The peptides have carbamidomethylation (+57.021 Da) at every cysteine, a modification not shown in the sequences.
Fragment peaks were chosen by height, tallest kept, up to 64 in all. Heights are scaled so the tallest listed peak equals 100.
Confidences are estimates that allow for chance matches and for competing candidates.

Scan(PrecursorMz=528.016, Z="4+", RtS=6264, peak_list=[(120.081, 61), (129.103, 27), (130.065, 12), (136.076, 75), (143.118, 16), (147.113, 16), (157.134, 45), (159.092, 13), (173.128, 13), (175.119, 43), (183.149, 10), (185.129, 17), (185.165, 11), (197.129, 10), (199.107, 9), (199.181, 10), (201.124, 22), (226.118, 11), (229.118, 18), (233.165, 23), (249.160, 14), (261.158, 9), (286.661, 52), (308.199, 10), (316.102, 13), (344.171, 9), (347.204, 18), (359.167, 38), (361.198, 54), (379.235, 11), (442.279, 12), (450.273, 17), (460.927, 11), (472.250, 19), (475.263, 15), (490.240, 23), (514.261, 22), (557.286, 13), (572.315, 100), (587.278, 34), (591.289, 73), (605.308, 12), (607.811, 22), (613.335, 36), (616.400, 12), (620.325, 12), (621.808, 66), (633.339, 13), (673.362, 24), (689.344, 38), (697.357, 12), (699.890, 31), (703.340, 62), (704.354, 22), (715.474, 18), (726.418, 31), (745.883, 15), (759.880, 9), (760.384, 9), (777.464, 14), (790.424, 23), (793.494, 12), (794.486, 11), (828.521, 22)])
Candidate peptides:
#1 RSDLDEQLREYITEWR	99%
Mods: none
Chemical formula: C91H141N27O31
Share of listed intensity explained: 36%
Bond coverage: 11 of 15
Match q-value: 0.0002
Taxon: Tenebrio molitor
Observed mass: 2108.035 Da
Order not shown by the fragments: R1-D3, E6-Q7, L8-R9
Explained peaks:
* 136.076 = immonium Y
* 591.289 = y4
* 621.808 = b10²⁺
* 703.340 = b11²⁺
* 361.198 = y2
* 175.119 = y1
* 359.167 = b3
* 587.278 = b5
* 490.240 = y3
* 472.250 = b4
* 557.286 = b9²⁺
* 633.339 = y9²⁺
* 159.092 = immonium W
* 760.384 = b12²⁺+i
* 759.880 = b12²⁺
* 344.171 = y2-NH3
Further peaks fit a co-eluting peptide: AIPPLAAYLTPQATR [z=3] - b2 185.129, y3 347.204, b4 379.235, y4 475.263, y5 572.315, y6 673.362

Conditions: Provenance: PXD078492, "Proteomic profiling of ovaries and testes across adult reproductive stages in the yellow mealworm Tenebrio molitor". The material is from Tenebrio molitor. Sample details: material: ovary; time: 1 days post-eclosion. Enzyme: trypsin. Fragmentation was carried out by HCD, with Q Exactive HF as the instrument.